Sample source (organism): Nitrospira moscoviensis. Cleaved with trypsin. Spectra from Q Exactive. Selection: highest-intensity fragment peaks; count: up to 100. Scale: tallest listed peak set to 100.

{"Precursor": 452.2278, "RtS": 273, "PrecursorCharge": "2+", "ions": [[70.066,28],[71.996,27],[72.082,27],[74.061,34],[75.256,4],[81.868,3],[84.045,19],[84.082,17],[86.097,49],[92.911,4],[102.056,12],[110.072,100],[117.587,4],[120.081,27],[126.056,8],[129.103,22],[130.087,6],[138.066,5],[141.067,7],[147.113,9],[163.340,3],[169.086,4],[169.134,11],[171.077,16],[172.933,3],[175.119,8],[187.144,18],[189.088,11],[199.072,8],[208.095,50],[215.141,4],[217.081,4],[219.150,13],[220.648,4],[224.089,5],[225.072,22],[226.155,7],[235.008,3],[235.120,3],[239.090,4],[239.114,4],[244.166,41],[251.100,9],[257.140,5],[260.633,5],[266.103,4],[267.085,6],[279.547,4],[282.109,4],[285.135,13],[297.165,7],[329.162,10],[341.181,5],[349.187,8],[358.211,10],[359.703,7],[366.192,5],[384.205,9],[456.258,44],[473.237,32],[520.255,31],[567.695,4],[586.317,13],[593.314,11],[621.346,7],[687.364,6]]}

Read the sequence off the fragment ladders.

In neutral form, the 2+ precursor at m/z 452.2278 has a mass of 902.441 Da.

With water plus a proton (19.018) as the starting point, the y ladder from the C-terminus reads:
y1 147.113: +128.095 = K
y2 244.166: +97.053 = P
y3 358.211: +114.045 = N
y4 473.237: +115.026 = D
y5 586.317: +113.080 = L/I
y6 687.364: +101.047 = T
MH+ minus the last y ion: 216.08 = maybe C + L/I, or D + T, or E + S; order not shown

These singly charged ions give only part of the sequence: <216.08>TLDNPK. I and L are not distinguished.

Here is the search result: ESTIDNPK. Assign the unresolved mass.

Gap 216.08 -> ES (216.075)
The whole peptide comes to 902.435 Da, against 902.441 measured.

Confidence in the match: 0.99
Identified fragments: 70.066 imm(P) | 74.061 imm(T) | 84.045 imm(E-H2O) | 84.082 imm(K-NH3) | 86.097 imm(L/I) | 102.056 a1 | 129.103 y1-H2O | 130.087 y1-NH3 | 147.113 y1 | 189.088 a2 | 199.072 b2-H2O | 217.081 b2 | 226.155 y2-H2O | 244.166 y2 | 341.181 y3-NH3 | 358.211 y3 | 473.237 y4 | 586.317 y5 | 687.364 y6